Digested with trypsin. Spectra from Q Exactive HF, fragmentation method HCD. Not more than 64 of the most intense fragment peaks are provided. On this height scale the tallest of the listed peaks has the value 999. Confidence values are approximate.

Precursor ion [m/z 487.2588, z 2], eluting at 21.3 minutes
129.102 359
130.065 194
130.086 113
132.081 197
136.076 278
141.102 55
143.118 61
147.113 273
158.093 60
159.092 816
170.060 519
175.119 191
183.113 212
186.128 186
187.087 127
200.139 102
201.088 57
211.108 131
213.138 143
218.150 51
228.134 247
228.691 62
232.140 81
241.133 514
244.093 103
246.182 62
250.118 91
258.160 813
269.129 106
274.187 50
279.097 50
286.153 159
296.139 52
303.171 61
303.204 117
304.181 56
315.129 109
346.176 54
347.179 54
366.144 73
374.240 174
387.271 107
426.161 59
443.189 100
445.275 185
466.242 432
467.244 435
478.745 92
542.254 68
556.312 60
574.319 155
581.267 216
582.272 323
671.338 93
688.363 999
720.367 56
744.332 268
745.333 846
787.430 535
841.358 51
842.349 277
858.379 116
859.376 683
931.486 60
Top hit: WVNEAAGVK
Certainty: 99%
Chemical formula: C44H68N12O13 | Monoisotopic mass: 972.5029 Da | Precursor error: +0.2 ppm | Explained intensity: 42% | Cleavages seen: 8 of 8 | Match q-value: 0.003 | Observed mass: 972.503 Da
Marked peaks: 129.102 y1-H2O, 130.086 y1-NH3, 147.113 y1, 159.092 imm. W, 228.134 AGV internal, 246.182 y2, 258.160 a2, 286.153 b2, 303.204 y3, 315.129 NEA internal, 374.240 y4, 445.275 y5, 478.745 precursor-NH3 2+, 556.312 y6-H2O, 574.319 y6, 582.272 b5-H2O, 671.338 y7-NH3, 688.363 y7, 787.430 y8